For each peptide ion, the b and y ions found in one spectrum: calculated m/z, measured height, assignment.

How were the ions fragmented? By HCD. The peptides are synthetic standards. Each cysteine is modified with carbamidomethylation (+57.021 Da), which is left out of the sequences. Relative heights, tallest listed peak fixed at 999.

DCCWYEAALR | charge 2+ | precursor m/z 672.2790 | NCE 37
Mz 175.119 Int 429 y1
Mz 276.065 Int 424 b2
Mz 288.203 Int 134 y2
Mz 359.240 Int 142 y3
Mz 430.277 Int 441 y4
Mz 436.096 Int 166 b3
Mz 559.320 Int 482 y5
Mz 722.383 Int 999 y6
Mz 908.462 Int 674 y7
Mz 1068.493 Int 509 y8

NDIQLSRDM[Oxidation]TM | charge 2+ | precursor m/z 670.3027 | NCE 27
Mz 150.058 Int 57 y1
Mz 230.077 Int 647 b2
Mz 251.106 Int 109 y2
Mz 343.161 Int 566 b3
Mz 398.141 Int 22 y3
Mz 471.220 Int 176 b4
Mz 499.226 Int 35 y8^2
Mz 545.253 Int 36 b9^2
Mz 555.768 Int 52 y9^2
Mz 584.304 Int 85 b5
Mz 595.777 Int 60 b10^2
Mz 669.269 Int 119 y5
Mz 756.302 Int 590 y6
Mz 827.437 Int 66 b7
Mz 869.386 Int 730 y7
Mz 942.464 Int 78 b8
Mz 997.444 Int 999 y8
Mz 1089.499 Int 101 b9
Mz 1110.528 Int 174 y9

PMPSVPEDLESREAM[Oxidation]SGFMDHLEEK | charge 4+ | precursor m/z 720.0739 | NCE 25
Mz 147.113 Int 35 y1
Mz 229.101 Int 380 b2
Mz 276.155 Int 44 y2
Mz 328.174 Int 12 y5^2
Mz 451.208 Int 11 y7^2
Mz 512.254 Int 30 b5
Mz 594.931 Int 25 y15^3
Mz 655.341 Int 50 y5
Mz 670.286 Int 11 y11^2
Mz 675.640 Int 16 y17^3
Mz 770.368 Int 34 y6
Mz 787.338 Int 14 b21^3
Mz 789.347 Int 338 y20^3
Mz 822.370 Int 66 y21^3
Mz 851.381 Int 15 y22^3
Mz 883.732 Int 999 y23^3
Mz 901.408 Int 25 y7
Mz 927.412 Int 32 y24^3
Mz 956.414 Int 23 y16^2
Mz 1012.956 Int 18 y17^2
Mz 1048.477 Int 16 y8
Mz 1070.470 Int 20 y18^2
Mz 1134.991 Int 27 y19^2
Mz 1183.517 Int 351 y20^2
Mz 1192.530 Int 13 y10
Mz 1233.052 Int 13 y21^2
Mz 1276.568 Int 15 y22^2

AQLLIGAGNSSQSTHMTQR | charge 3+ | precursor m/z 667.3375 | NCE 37
Mz 175.119 Int 646 y1
Mz 200.103 Int 999 b2
Mz 313.187 Int 556 b3
Mz 404.225 Int 241 y3
Mz 535.266 Int 194 y4
Mz 672.325 Int 179 y5
Mz 731.329 Int 215 y14^2
Mz 773.372 Int 192 y6
Mz 787.871 Int 166 y15^2
Mz 860.404 Int 244 y7
Mz 988.463 Int 192 y8
Mz 1162.527 Int 129 y10

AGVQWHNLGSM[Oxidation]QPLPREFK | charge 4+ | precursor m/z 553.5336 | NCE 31
Mz 129.066 Int 166 b2
Mz 147.113 Int 126 y1
Mz 228.134 Int 256 b3
Mz 294.181 Int 361 y2
Mz 338.692 Int 53 y5^2
Mz 340.169 Int 11 b6^2
Mz 356.193 Int 34 b4
Mz 397.191 Int 17 b7^2
Mz 443.761 Int 249 y7^2
Mz 557.287 Int 145 y14^3
Mz 579.325 Int 10 y4
Mz 581.308 Int 81 y9^2
Mz 599.277 Int 17 b11^2
Mz 619.314 Int 184 y15^3
Mz 624.824 Int 81 y10^2
Mz 653.335 Int 264 y11^2
Mz 662.000 Int 76 y16^3
Mz 663.306 Int 42 b12^2
Mz 676.378 Int 660 y5
Mz 679.331 Int 45 b6
Mz 695.023 Int 85 y17^3
Mz 709.877 Int 115 y12^2
Mz 714.030 Int 269 y18^3
Mz 766.898 Int 249 y13^2
Mz 789.462 Int 63 y6
Mz 793.374 Int 48 b7
Mz 835.428 Int 286 y14^2
Mz 886.515 Int 999 y7
Mz 928.467 Int 113 y15^2
Mz 1014.573 Int 85 y8
Mz 1305.662 Int 12 y11

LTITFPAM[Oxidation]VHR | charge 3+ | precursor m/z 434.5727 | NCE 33
Mz 175.119 Int 358 y1
Mz 215.139 Int 492 b2
Mz 312.178 Int 115 y2
Mz 315.163 Int 49 y5^2
Mz 363.689 Int 967 y6^2
Mz 411.246 Int 132 y3
Mz 437.224 Int 244 y7^2
Mz 558.282 Int 144 y4
Mz 629.319 Int 254 y5
Mz 726.372 Int 999 y6
Mz 873.440 Int 140 y7
Mz 974.488 Int 147 y8

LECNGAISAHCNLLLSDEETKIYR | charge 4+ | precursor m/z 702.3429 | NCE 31
Mz 175.119 Int 336 y1
Mz 243.134 Int 956 b2
Mz 290.184 Int 33 y4^2
Mz 338.182 Int 306 y2
Mz 340.708 Int 148 y5^2
Mz 405.229 Int 46 y6^2
Mz 451.266 Int 347 y3
Mz 456.245 Int 38 y11^3
Mz 469.751 Int 194 y7^2
Mz 527.264 Int 135 y8^2
Mz 570.780 Int 423 y9^2
Mz 574.229 Int 40 b5
Mz 579.361 Int 211 y4
Mz 627.322 Int 404 y10^2
Mz 630.984 Int 207 y15^3
Mz 645.266 Int 59 b6
Mz 654.663 Int 71 y16^3
Mz 680.409 Int 436 y5
Mz 683.674 Int 364 y17^3
Mz 683.864 Int 178 y11^2
Mz 720.822 Int 71 b13^2
Mz 721.369 Int 290 y18^3
Mz 740.406 Int 87 y12^2
Mz 745.048 Int 93 y19^3
Mz 764.055 Int 321 y20^3
Mz 777.364 Int 54 b14^2
Mz 802.069 Int 169 y21^3
Mz 809.452 Int 344 y6
Mz 855.413 Int 181 y22^3
Mz 877.443 Int 202 y14^2
Mz 938.494 Int 353 y7
Mz 945.973 Int 238 y15^2
Mz 981.491 Int 131 y16^2
Mz 1025.007 Int 362 y17^2
Mz 1053.521 Int 325 y8
Mz 1081.549 Int 139 y18^2
Mz 1117.068 Int 57 y19^2
Mz 1140.553 Int 999 y9
Mz 1145.578 Int 161 y20^2
Mz 1202.600 Int 94 y21^2
Mz 1253.637 Int 612 y10
Mz 1366.721 Int 194 y11
Mz 1479.805 Int 32 y12
Mz 1593.848 Int 40 y13
Mz 1753.879 Int 31 y14